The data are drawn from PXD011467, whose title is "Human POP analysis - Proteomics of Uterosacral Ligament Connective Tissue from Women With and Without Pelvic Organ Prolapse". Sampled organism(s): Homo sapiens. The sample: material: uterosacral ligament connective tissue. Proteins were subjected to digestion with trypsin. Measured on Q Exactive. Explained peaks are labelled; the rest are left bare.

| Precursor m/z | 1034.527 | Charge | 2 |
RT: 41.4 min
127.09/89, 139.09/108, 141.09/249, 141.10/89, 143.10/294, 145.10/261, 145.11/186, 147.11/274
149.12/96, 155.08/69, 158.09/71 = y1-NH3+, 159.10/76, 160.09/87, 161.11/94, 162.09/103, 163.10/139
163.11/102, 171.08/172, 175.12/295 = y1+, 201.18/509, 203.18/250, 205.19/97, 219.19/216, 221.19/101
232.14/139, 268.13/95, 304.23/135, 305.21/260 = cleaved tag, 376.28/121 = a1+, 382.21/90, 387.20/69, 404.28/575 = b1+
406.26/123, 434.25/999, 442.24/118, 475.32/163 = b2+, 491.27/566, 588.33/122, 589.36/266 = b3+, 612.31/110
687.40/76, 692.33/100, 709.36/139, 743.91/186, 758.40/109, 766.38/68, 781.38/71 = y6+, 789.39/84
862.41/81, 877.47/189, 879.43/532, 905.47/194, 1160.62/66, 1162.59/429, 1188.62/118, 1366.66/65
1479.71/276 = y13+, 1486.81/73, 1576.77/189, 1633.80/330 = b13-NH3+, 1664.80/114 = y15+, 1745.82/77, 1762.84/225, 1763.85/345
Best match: (itraq8)-VANPSGNLTETYVQDR (prob. 90%)
Elemental formula: C81[13C]7H142N25[15N]O31; Bond coverage: 5 of 15; Source protein: Filamin-A (FLNA, P21333); Taxon: Homo sapiens